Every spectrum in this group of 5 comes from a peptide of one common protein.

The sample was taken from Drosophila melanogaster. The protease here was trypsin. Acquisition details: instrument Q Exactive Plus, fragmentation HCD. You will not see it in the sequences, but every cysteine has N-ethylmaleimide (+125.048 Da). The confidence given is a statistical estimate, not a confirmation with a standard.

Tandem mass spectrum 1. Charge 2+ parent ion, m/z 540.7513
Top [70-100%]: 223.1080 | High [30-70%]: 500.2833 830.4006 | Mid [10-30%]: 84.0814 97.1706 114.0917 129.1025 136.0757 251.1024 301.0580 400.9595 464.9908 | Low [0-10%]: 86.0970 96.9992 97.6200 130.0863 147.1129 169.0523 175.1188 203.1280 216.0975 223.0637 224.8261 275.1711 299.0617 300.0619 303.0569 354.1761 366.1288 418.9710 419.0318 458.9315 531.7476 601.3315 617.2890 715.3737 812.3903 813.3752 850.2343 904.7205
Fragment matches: 84.08 = imm(K-NH3); 129.10 = y1-H2O; 130.09 = y1-NH3; 136.08 = imm(Y); 147.11 = y1; 216.10 = int NT; 223.11 = a2; 251.10 = b2; 275.17 = y2; 354.18 = int PGAQ; 366.13 = b3; 500.28 = y5; 531.75 = prec-H2O++; 601.33 = y6; 715.37 = y7; 812.39 = y8-H2O; 813.38 = y8-NH3; 830.40 = y8
Candidate: SYDNTPGAQK
P(correct): 99%

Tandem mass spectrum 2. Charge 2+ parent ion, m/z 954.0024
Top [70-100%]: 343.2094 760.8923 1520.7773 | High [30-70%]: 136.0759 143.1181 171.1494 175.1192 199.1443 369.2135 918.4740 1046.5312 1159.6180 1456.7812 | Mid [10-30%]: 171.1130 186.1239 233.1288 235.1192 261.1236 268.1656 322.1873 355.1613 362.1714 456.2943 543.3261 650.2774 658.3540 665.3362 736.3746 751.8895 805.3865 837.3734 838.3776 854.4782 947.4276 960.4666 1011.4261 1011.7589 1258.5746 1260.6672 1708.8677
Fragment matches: 136.08 = imm(Y); 171.15 = a2; 175.12 = y1; 199.14 = b2; 233.13 = int PY-CO; 261.12 = int PY; 268.17 = b3-H2O; 343.21 = y3; 362.17 = int TPY; 369.21 = b4-H2O; 456.29 = y4; 543.33 = y5; 658.35 = y6; 751.89 = y13-H2O++; 760.89 = y13++; 805.39 = y7; 854.48 = y8-CH4SO; 918.47 = y8; 1046.53 = y9; 1159.62 = y10; 1260.67 = y11; 1456.78 = y13-CH4SO; 1520.78 = y13; 1708.87 = y15
Candidate: VVSTPYTLQLM[Oxidation]DSLPAR
P(correct): 99%

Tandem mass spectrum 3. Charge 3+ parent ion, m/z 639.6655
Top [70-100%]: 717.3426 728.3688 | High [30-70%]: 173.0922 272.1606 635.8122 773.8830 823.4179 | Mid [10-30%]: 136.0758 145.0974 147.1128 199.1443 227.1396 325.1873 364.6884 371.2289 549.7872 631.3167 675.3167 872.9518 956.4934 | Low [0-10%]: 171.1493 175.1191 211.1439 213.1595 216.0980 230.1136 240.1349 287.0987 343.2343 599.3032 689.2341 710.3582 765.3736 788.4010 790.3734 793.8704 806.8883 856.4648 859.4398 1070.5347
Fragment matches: 136.08 = imm(Y); 145.10 = a2; 171.15 = int VV-CO; 173.09 = b2; 175.12 = y1; 199.14 = int VV; 213.16 = int VI; 216.10 = int GTG; 272.16 = b3; 287.10 = int GDN; 343.23 = a4; 364.69 = y8++; 371.23 = b4; 549.79 = y11++; 631.32 = y7; 635.81 = y13++; 710.36 = y8-H2O; 717.34 = y14++; 728.37 = y8; 765.37 = y15-NH3++; 773.88 = y15++; 823.42 = y16++; 856.46 = y9; 872.95 = y17++
Candidate: TAVVIYGDNQKPPGSGTGR
P(correct): 99%

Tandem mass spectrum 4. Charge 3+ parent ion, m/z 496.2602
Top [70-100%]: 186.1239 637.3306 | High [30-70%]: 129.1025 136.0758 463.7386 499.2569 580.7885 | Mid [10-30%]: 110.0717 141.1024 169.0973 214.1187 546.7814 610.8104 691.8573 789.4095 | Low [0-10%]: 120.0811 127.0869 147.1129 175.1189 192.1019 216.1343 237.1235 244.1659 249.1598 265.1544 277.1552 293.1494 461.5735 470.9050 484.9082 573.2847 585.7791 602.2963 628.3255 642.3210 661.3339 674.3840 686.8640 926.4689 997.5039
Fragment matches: 110.07 = imm(H); 129.10 = y1-H2O; 136.08 = imm(Y); 147.11 = y1; 186.12 = a2; 214.12 = b2; 249.16 = int LY-CO; 277.16 = int LY; 463.74 = y7++; 499.26 = y8++; 580.79 = y9++; 628.33 = y10-H2O++; 637.33 = y10++; 674.38 = y5; 686.86 = y11++; 789.41 = y6; 926.47 = y7; 997.50 = y8
Candidate: NVLYAHDEIREK
P(correct): 99%

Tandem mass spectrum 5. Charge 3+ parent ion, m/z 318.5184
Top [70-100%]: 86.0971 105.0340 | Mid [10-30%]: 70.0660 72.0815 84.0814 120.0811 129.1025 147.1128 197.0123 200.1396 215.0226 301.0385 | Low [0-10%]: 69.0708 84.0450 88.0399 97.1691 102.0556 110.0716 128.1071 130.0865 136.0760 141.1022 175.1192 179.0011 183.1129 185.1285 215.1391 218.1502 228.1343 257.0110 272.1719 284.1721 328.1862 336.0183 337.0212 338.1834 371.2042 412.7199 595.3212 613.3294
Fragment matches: 84.05 = imm(E-H2O); 84.08 = imm(K-NH3); 86.10 = imm(L/I); 102.06 = imm(E); 110.07 = imm(H); 129.10 = y1-H2O; 130.09 = y1-NH3; 147.11 = y1; 200.14 = a2; 228.13 = b2; 284.17 = y2; 338.18 = int LSH; 371.20 = y3; 595.32 = y5-H2O; 613.33 = y5
Candidate: LNLELSHK
P(correct): 99%

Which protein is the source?
Phosphatidylinositol 4-kinase alpha (Pi4KIIIalpha, Q9U1K8).